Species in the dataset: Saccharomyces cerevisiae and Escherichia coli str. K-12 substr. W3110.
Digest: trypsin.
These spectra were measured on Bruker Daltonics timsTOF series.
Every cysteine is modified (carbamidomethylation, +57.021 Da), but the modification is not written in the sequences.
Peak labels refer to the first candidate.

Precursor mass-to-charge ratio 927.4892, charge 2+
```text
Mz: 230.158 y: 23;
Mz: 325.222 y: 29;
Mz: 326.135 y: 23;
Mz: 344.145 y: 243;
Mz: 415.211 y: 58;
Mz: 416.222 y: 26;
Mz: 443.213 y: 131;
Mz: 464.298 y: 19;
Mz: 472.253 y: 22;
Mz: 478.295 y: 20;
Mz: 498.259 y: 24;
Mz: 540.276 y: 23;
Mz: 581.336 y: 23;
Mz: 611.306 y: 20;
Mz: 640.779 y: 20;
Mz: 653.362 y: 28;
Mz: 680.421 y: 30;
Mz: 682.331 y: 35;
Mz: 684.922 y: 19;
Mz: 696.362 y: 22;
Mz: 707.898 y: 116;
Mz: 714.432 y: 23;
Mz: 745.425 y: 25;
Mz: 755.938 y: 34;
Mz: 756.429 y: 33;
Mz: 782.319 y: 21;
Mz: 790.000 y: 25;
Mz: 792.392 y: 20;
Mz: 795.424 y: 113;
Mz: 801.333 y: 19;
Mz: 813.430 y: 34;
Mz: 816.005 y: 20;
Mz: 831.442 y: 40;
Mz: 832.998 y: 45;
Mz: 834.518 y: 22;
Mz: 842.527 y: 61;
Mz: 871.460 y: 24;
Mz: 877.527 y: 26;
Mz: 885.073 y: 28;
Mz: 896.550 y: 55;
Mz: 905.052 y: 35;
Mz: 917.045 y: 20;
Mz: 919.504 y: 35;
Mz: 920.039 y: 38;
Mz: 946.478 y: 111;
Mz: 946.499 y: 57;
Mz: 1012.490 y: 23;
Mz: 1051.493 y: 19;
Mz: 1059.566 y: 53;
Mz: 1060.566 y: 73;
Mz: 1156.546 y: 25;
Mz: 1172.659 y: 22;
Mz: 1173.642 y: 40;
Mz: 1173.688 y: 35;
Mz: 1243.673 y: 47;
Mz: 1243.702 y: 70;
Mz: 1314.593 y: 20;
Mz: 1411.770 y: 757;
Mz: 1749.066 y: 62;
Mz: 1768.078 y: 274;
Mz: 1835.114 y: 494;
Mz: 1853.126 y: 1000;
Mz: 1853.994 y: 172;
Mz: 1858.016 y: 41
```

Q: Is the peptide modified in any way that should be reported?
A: None to report.

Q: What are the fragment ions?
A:
1411.770	y(13)+
344.145	b(3)+
1853.994	precursor+
443.213	b(4)+
795.424	b(8)+
946.478	y(8)+
1243.702	y(11)+
1059.566	y(9)+
831.442	y(7)+
682.331	b(7)+
755.938	y(14)++
813.430	y(15)++
326.135	b(3)-H2O+
540.276	b(5)+
1172.659	y(10)+
611.306	b(6)+

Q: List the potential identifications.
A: DIDVPAALIDSEIDVLR (confident)

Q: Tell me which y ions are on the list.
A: y7, y8, y9, y10, y11, y13, y14 and y15.

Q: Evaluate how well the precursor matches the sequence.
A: The theoretical value, m/z 927.4964, yields a relative error of -7.7 ppm.

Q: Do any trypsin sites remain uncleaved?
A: None present.

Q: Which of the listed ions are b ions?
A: b3, b4, b5, b6, b7 and b8.